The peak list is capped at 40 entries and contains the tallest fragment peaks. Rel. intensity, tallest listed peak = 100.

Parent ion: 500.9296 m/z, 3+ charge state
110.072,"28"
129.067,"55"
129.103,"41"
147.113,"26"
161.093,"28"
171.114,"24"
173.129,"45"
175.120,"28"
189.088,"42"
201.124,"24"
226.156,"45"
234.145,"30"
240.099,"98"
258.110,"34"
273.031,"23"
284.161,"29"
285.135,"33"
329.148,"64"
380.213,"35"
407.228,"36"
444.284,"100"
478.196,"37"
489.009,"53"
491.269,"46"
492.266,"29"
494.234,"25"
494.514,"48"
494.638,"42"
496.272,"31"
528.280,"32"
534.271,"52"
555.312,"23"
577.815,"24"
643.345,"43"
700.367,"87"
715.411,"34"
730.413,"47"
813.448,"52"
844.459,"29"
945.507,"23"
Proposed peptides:
#1 [+42.0106]-SQAVQTNGTQPLSK 99%
Modifications: acetylation on the N-terminus | Monoisotopic mass: 1499.7580 Da | Protein: E3 ubiquitin-protein ligase RING2 (RNF2, Q99496) | Protein's organism: Homo sapiens | Residues whose order the peaks leave open: S1-Q2, V4-Q5, G8-Q10, P11-L12
Assignments:
444.284,y4
240.099,b2-18
329.148,b3
730.413,y7
129.103,y1-18
258.110,b2
528.280,y10-18^2
234.145,y2
844.459,y8
147.113,y1
577.815,y11-18^2
555.312,y5-17
945.507,y9

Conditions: Taxon: Homo sapiens. Cleavage enzyme: trypsin. Fragmentation used: HCD.